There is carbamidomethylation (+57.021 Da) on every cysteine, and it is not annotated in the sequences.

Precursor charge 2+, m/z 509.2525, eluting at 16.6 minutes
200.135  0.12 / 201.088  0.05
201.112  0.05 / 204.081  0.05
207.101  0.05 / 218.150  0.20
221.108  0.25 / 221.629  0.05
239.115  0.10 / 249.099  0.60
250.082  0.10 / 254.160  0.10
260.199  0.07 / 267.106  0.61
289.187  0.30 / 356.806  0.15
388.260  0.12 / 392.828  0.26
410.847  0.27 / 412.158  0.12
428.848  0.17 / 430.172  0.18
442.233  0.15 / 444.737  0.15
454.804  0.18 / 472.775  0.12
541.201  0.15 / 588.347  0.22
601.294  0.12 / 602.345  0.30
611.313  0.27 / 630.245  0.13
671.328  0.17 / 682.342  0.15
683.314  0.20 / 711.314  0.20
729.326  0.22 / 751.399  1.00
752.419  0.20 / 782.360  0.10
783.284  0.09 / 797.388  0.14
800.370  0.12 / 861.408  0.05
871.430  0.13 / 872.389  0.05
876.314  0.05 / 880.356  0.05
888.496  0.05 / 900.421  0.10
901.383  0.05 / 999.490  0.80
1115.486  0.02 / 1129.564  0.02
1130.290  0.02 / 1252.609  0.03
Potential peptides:
1. EHYEAVAAK [secure, 99%]
Chemical formula: C45H68N12O15; Precursor mass error: -2.2 ppm; Backbone bonds with an ion: 6 of 8; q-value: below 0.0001; Stretches of unproven order: E4-A5, A8-K9
Fragment matches:
y7+	751.40
b2+	267.11
b2-H2O+	249.10
y3+	289.19
y6+	588.35
b6+	729.33
b6-H2O+	711.31
y2+	218.15
b3+	430.17
b4-H2O+	541.20
y8++	444.74
b5+	630.25
y8-NH3+	871.43
y4+	388.26
b3-H2O+	412.16
b7+	800.37
b7-H2O+	782.36
a2+	239.12
int. EA	201.09

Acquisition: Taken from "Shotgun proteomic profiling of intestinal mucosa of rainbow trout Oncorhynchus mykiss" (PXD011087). Organism: Oncorhynchus mykiss. Recorded for this sample: material: posterior intestinal mucosa; treatment: mock exposure (sterile tryptic soya broth); time: 3 days post exposure; extract: FASP tryptic digest. Proteins were proteolysed with trypsin. Note that the instrument was TripleTOF 5600.